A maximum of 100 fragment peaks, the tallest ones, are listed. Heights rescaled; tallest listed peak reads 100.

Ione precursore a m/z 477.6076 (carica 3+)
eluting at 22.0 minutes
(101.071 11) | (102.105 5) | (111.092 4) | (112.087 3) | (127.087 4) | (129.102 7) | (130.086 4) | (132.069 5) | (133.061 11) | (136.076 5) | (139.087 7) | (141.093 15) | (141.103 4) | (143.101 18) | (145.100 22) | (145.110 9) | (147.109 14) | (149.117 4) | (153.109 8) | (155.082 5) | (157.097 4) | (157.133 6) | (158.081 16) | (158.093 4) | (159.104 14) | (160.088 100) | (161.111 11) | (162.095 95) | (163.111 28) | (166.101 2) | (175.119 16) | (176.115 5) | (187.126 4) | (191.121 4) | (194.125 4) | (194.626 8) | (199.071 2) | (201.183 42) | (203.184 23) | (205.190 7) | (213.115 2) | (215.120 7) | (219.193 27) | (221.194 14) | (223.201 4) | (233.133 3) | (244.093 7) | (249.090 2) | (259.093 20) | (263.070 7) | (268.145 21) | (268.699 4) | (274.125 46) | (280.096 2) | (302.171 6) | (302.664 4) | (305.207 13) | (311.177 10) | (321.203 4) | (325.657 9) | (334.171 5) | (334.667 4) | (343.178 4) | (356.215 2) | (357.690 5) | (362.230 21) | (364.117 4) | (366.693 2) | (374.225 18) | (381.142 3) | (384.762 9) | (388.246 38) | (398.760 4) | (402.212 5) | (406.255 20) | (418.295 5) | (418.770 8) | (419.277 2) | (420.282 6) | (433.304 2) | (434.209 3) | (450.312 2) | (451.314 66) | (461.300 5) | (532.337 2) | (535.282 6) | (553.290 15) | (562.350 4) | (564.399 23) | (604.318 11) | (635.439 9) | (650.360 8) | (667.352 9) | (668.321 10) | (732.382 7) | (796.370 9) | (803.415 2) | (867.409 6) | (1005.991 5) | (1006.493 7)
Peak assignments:
mz,ion
451.314,y1
564.399,y2
406.255,b1
553.290,b2
305.207,intact tag
604.318,b3-CH4SO
101.071,imm. Q
668.321,b3
635.439,y3
796.370,b4
535.282,b2-H2O
867.409,b5
803.415,b5-CH4SO
433.304,y1-H2O
Proposed sequence: (itraq8)-TM(ox)DQALK(itraq8)
Confidence: highly likely
Elemental formula: C47[13C]14H107N15[15N]2O19S; Mass error: -3.5 ppm; Bonds covered: 6 of 6; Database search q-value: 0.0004; Neutral mass: 1429.801 Da; Order not fixed by the main ion series: none

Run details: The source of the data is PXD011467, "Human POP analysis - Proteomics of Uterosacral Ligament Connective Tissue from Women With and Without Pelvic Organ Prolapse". Source organism: Homo sapiens. Experimental condition: material: uterosacral ligament connective tissue. The peptides result from digestion with trypsin. MS used: Q Exactive.